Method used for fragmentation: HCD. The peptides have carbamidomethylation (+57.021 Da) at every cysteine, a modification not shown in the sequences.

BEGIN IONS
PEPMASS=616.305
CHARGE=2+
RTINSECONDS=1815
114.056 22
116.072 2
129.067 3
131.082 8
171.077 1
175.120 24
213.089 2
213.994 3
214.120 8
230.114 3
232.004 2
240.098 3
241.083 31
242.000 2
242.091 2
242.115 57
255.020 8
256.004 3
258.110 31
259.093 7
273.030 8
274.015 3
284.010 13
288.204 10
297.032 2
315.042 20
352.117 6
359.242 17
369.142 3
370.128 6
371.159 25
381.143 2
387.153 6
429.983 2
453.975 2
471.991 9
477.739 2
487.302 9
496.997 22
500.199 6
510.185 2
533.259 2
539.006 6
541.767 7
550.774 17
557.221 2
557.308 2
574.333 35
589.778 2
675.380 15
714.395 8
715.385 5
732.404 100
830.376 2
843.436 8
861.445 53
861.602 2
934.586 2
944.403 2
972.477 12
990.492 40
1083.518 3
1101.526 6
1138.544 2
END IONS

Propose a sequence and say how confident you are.
1. [Acetyl]-AQEEGTSQALR [very strong]

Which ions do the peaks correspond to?
b1 114.056, y1 175.120, a2 214.120, int QE-CO 230.114, int QE-H2O 240.098, int EE-H2O 241.083, b2 242.115, int QE 258.110, int EE 259.093, y2 288.204, y3 359.242, int QEE-H2O 369.142, b3 371.159, int QEE 387.153, y4 487.302, b4 500.199, y10-H2O^2+ 550.774, b5 557.221, y5-NH3 557.308, y5 574.333, y6 675.380, y7-H2O 714.395, y7-NH3 715.385, y7 732.404, y8-H2O 843.436, y8 861.445, b9 944.403, y9-H2O 972.477, y9 990.492, y10-NH3 1101.526